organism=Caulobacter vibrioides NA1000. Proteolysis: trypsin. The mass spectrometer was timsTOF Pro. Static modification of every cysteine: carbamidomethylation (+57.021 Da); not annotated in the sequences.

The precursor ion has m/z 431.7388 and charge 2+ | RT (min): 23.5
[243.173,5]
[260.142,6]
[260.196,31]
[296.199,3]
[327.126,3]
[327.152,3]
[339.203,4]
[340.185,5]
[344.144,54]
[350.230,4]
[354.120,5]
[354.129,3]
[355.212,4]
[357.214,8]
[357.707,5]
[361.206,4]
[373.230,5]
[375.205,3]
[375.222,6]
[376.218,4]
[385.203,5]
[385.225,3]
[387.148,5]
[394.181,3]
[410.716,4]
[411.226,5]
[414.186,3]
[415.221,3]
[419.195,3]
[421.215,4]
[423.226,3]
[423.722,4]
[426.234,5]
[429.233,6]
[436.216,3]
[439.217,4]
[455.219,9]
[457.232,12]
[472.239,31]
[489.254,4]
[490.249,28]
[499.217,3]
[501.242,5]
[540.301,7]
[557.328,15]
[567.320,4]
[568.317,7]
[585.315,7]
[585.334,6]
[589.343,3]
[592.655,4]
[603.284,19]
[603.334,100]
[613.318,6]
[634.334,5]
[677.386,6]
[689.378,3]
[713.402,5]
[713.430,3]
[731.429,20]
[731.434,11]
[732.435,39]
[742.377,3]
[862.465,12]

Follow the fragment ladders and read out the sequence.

With m/z 431.7388 and charge 2+, the precursor has a neutral mass of 861.463 Da.

We read the y series from the C-terminus, starting from water plus a proton (19.018):
y2 260.196: +241.178 = a mass that would fit K + L/I
y3 375.222: +115.026 = D
y4 490.249: +115.027 = D
y5 603.334: +113.085 = L/I
y6 731.429: +128.095 = K
How far from the last y ion to MH+? 131.04 = M

b series, N-terminal end first, starting from the mass of a proton (1.007):
b2 260.142: +259.135 = a mass that would fit K + M
b3 373.230: +113.088 = L/I
b5 603.284: +230.054 = maybe D + D
(MH+ - H2O) less the final b ion: 241.18 = a mass that would fit K + L/I

From these steps alone: MKLDD<gap 241.178>. L is written for L/I.

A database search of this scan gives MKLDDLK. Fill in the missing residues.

The gap of 241.178 is LK, calculated 241.179.
Total: 861.463 Da calculated, 861.463 Da from the precursor.

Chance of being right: 99%
Fragment ions: 260.196 = y2 +LK | 375.222 = y3 +D | 490.249 = y4 +D | 603.334 = y5 +L | 731.429 = y6 +K | 260.142 = b2 +MK | 373.230 = b3 +L | 603.284 = b5 +DD | 243.173 = y2-NH3 | 357.214 = y3-H2O | 472.239 = y4-H2O | 585.315 = y5-H2O | 713.430 = y6-H2O | 357.707 = y6-NH3++ | 355.212 = b3-H2O | 423.226 = precursor-NH3++ | 862.465 = precursor | 344.144 = int. LDD | 457.232 = int. LDDL